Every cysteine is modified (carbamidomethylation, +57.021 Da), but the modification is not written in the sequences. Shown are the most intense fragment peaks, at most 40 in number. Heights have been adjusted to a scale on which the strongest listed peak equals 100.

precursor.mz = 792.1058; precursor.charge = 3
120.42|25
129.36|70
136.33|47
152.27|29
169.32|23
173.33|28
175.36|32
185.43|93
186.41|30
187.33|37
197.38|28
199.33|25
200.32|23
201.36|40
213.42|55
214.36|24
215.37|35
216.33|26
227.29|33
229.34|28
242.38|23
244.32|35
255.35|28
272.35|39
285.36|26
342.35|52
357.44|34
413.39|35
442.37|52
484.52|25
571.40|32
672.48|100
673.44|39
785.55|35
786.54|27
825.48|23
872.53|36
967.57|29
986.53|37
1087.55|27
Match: unidentified
Precursor neutral mass: 2373.296 Da

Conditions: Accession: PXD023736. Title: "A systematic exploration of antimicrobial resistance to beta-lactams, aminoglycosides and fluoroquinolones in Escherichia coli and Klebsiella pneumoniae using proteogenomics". Organism: Escherichia coli. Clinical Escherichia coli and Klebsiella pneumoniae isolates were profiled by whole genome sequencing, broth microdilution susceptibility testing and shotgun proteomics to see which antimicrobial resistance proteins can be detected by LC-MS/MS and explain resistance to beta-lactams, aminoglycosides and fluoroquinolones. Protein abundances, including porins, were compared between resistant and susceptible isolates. Experimental condition: material: cell pellet; medium: Mueller-Hinton II broth; time: overnight culture. Enzyme used for proteolysis: trypsin. Spectra were recorded on Orbitrap Fusion Lumos using HCD fragmentation. Fragment masses are of low resolution, good to about 0.5 m/z.